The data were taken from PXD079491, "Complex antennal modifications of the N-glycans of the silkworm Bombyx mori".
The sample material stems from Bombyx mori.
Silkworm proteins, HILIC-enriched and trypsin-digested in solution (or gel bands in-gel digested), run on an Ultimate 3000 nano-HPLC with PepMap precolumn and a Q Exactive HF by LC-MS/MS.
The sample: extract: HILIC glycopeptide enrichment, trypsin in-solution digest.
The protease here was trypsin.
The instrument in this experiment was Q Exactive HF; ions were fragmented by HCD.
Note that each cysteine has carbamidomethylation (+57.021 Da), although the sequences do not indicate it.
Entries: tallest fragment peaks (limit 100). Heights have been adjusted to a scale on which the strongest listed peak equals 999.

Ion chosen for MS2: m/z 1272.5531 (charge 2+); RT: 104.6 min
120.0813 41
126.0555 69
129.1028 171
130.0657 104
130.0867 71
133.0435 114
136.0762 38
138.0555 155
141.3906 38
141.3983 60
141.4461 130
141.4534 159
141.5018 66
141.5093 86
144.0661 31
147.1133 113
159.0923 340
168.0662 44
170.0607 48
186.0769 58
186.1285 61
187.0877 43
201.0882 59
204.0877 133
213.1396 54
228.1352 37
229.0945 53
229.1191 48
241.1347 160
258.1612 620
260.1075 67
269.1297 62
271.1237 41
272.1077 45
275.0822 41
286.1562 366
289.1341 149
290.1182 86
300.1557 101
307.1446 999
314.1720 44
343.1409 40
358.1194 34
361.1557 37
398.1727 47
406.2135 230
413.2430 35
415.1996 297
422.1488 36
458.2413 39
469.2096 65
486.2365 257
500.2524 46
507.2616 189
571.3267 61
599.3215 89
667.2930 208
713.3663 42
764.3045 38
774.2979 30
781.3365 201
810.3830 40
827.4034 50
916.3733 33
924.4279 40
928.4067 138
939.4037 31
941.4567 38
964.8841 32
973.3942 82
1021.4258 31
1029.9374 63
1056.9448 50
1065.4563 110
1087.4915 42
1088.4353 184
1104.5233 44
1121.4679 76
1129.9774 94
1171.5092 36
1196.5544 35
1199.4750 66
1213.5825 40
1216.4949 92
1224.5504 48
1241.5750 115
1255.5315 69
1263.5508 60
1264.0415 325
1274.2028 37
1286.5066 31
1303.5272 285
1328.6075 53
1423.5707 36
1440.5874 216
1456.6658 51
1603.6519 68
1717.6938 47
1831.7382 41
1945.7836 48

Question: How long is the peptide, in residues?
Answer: 20 residues long.

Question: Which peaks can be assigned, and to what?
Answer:
147.1133	y1 +K
307.1446	y2 +C
406.2135	y3 +V
507.2616	y4 +T
667.2930	y5 +C
781.3365	y6 +N
928.4067	y7 +F
1088.4353	y8 +C
1216.4949	y9 +Q
1303.5272	y10 +S
1440.5874	y11 +H
1603.6519	y12 +Y
1717.6938	y13 +N
1831.7382	y14 +N
916.3733	y14^2
1945.7836	y15 +N
973.3942	y15^2
1029.9374	y16^2 +L
1065.4563	y17^2 +A
1129.9774	y18^2 +E
286.1562	b2 +WV
415.1996	b3 +E
486.2365	b4 +A
599.3215	b5 +L
713.3663	b6 +N
827.4034	b7 +N
941.4567	b8 +N
1104.5233	b9 +Y
1241.5750	b10 +H
1328.6075	b11 +S
1456.6658	b12 +Q
939.4037	b15^2 +CFN
129.1028	y1-H2O
130.0867	y1-NH3
289.1341	y2-H2O
290.1182	y2-NH3
764.3045	y6-NH3
1286.5066	y10-NH3
1423.5707	y11-NH3
964.8841	y15-NH3^2
1021.4258	y16-NH3^2
1056.9448	y17-NH3^2
1121.4679	y18-NH3^2
810.3830	b7-NH3
924.4279	b8-NH3
1087.4915	b9-NH3
1224.5504	b10-NH3
258.1612	a2
458.2413	a4
571.3267	a5
1213.5825	a10
1263.5508	parent-H2O^2
1264.0415	parent-NH3^2
201.0882	internal-EA
228.1352	internal-LN
229.0945	internal-NN
229.1191	internal-VE
260.1075	internal-VC
275.0822	internal-NC
300.1557	internal-VEA
314.1720	internal-EAL
361.1557	internal-CTV
413.2430	internal-VEAL
422.1488	internal-CFN
120.0813	imm. F
133.0435	imm. C(cam)
136.0762	imm. Y
159.0923	imm. W

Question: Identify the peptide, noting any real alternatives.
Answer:
* WVEALNNNYHSQCFNCTVCK (confidence 99%)

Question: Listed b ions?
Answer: b2, b3, b4, b5, b6, b7, b8, b9, b10, b11, b12 and b15.